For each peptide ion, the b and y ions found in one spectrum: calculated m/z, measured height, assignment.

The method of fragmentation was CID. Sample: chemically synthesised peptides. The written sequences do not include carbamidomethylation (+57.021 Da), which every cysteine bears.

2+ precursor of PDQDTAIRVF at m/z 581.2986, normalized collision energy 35
166.0863 2 y1+
213.0870 18 b2+
265.1547 6 y2+
341.1456 20 b3+
421.2558 60 y3+
449.2249 49 b8++
456.1725 43 b4+
475.2587 7 y8++
498.7591 100 b9++
532.7722 1 y9++
534.3398 33 y4+
557.2202 8 b5+
605.3770 34 y5+
628.2573 13 b6+
706.4246 48 y6+
741.3414 14 b7+
821.4516 36 y7+
897.4424 13 b8+
949.5101 30 y8+
996.5109 5 b9+
1064.5371 16 y9+

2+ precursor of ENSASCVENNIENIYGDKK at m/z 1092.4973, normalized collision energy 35
390.2347 7 y3+
402.1619 2 b4+
447.2562 30 y4+
597.3117 5 y10++
610.3195 84 y5+
649.2246 5 b6+
654.3331 5 y11++
718.8544 2 y12++
723.4036 25 y6+
748.2930 9 b7+
768.3887 9 y13++
837.4465 86 y7+
848.4040 32 y14++
877.3356 9 b8+
891.9200 86 y15++
927.4385 45 y16++
966.4891 98 y8+
970.9545 80 y17++
991.3785 9 b9+
1019.4446 20 b18++
1027.9761 32 y18++
1079.5731 25 y9+
1105.4215 5 b10+
1193.6161 59 y10+
1218.5055 20 b11+
1307.6591 95 y11+
1347.5481 11 b12+
1436.7015 100 y12+
1461.5911 9 b13+
1535.7700 41 y13+
1574.6752 30 b14+
1695.8007 25 y14+
1737.7384 11 b15+
1782.8326 18 y15+
1794.7599 2 b16+
1853.8698 2 y16+
1909.7869 50 b17+
1940.9019 2 y17+

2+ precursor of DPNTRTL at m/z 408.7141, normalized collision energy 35
132.1019 14 y1+
213.0870 25 b2+
233.1496 24 y2+
292.6430 1 b5++
302.6743 20 y5++
327.1299 8 b3+
343.1668 60 b6++
351.2007 100 y6++
389.2507 30 y3+
428.1776 13 b4+
490.2984 37 y4+
584.2787 17 b5+
604.3413 61 y5+
685.3264 26 b6+
701.3940 1 y6+

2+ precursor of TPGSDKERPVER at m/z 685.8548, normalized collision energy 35
304.1616 1 y2+
457.2643 94 y7++
458.1881 17 b5+
500.2827 35 y4+
514.7778 2 y8++
558.2938 5 y9++
586.8046 100 y10++
598.7990 5 b11++
635.3309 11 y11++
656.3839 60 y5+
715.3257 10 b7+
785.4265 2 y6+
871.4268 7 b8+
913.5214 20 y7+
968.4796 1 b9+
1196.5906 26 b11+

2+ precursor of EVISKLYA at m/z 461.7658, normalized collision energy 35
229.1183 17 b2+
253.1183 45 y2+
342.2024 4 b3+
347.7103 81 y6++
366.2024 13 y3+
417.2420 6 b7++
429.2344 9 b4+
494.2973 28 y4+
581.3293 100 y5+
694.4134 47 y6+
833.4767 4 b7+

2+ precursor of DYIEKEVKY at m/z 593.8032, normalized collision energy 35
182.0812 17 y1+
279.0975 70 b2+
310.1761 31 y2+
392.1816 25 b3+
398.2160 3 y6++
409.2445 48 y3+
439.2187 8 b7++
454.7580 61 y7++
503.2662 47 b8++
521.2242 20 b4+
536.2897 95 y8++
538.2871 19 y4+
649.3192 11 b5+
666.3821 39 y5+
778.3618 66 b6+
795.4247 77 y6+
877.4302 100 b7+
908.5088 47 y7+
1005.5251 34 b8+

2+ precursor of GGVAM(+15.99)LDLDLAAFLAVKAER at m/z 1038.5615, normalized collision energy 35
375.1987 12 y3+
432.1911 6 b5+
503.2936 33 y4+
538.3166 2 y10++
545.2752 8 b6+
602.3621 27 y5+
652.3721 2 y12++
660.3021 17 b7+
673.3992 45 y6+
708.9141 12 y13++
766.4276 4 y14++
773.3862 16 b8+
786.4832 42 y7+
822.9696 6 y15++
851.4658 4 b17++
886.9844 10 b18++
888.4131 24 b9+
896.4873 16 y16++
932.0059 19 y17++
933.5516 67 y8+
951.5057 6 b19++
981.5400 20 y18++
1001.4972 30 b10+
1004.5887 95 y9+
1010.0508 18 y19++
1072.5343 16 b11+
1075.6259 81 y10+
1143.5714 19 b12+
1188.7100 100 y11+
1290.6399 11 b13+
1303.7368 70 y12+
1403.7239 12 b14+
1416.8209 66 y13+
1474.7610 16 b15+
1531.8479 47 y14+
1573.8295 11 b16+
1644.9319 22 y15+
1701.9244 3 b17+
1772.9615 3 b18+
1791.9673 3 y16+
1902.0042 8 b19+

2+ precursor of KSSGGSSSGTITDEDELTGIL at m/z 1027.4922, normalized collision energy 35
403.2551 2 y4+
504.2412 2 b6+
516.3392 2 y5+
591.2733 3 b7+
645.3818 1 y6+
678.3053 4 b8+
705.3050 1 b15++
735.3268 3 b9+
760.4087 2 y7+
769.8263 1 b16++
826.3683 4 b17++
836.3745 8 b10+
876.8922 13 b18++
889.4513 4 y8+
905.4029 33 b19++
949.4585 28 b11+
961.9449 100 b20++
1004.4783 3 y9+
1050.5062 8 b12+
1105.5259 7 y10+
1165.5331 6 b13+
1218.6100 2 y11+
1294.5757 4 b14+
1376.6791 2 y13+
1409.6027 4 b15+
1463.7112 2 y14+
1538.6453 5 b16+
1651.7294 12 b17+
1752.7770 3 b18+
1809.7985 1 b19+